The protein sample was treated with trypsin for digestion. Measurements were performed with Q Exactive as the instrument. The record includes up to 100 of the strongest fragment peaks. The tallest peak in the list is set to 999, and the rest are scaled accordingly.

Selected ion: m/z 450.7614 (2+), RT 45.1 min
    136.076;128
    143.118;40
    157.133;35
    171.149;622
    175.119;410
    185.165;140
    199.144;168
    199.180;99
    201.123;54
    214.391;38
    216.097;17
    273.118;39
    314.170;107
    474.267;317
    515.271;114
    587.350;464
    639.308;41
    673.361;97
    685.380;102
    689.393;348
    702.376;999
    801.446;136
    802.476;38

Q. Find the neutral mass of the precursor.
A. 899.508 Da, found by subtracting 1.00728 from the m/z and multiplying the difference by 2.

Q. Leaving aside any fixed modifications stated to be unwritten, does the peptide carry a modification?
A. Yes. To report: deamidation on Q7.

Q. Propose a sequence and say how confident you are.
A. VVDIGIQ[Deamidated]R
Posterior probability: 98%
Alternatives: nothing close

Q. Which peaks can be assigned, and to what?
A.
- 171.149: a2
- 175.119: y1
- 199.144: b2
- 314.170: b3
- 474.267: y4
- 587.350: y5
- 702.376: y6
- 801.446: y7

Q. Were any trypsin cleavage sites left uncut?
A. Zero missed sites.

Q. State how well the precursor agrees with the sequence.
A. Error +0.7 ppm vs. calculated m/z 450.7611.

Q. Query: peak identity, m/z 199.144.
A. At m/z 199.144: b2, corresponding to the first 2 residues (VV), charge 1+.